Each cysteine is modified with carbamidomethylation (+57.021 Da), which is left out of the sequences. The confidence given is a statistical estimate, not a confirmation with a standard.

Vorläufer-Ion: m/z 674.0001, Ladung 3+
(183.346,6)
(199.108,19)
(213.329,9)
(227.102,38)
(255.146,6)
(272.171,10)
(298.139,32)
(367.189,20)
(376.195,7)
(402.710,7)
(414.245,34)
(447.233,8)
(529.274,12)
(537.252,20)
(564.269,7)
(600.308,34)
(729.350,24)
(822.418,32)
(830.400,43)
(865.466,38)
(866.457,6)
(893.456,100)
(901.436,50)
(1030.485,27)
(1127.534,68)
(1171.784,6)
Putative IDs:
1. RHDQLTAAPEATEADAAPR - very high, 99%
Modifications: none
Mass error: +0.7 ppm
Backbone bonds with an ion: 12 of 18
Measured neutral mass: 2018.978 Da
Residues whose order the peaks leave open: R1-Q4, L5-T6, P18-R19
Marked peaks: 199.108 PE-CO internal, 227.102 PE internal, 255.146 y2-NH3, 272.171 y2, 298.139 APE internal, 367.189 b6-H2O²⁺, 376.195 b6²⁺, 402.710 b7-H2O²⁺, 414.245 y4, 447.233 b8²⁺, 529.274 y5, 537.252 b4, 564.269 y11²⁺, 600.308 y6, 729.350 y7, 822.418 b7, 830.400 y8, 865.466 a8, 893.456 b8, 901.436 y9, 1030.485 y10, 1127.534 y11

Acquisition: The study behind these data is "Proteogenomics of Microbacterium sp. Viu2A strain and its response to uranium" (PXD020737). In terms of species, the sample is from Microbacterium sp. Experimental condition: strain: Viu2A. Cleaved with trypsin. Spectra were acquired on Q Exactive HF.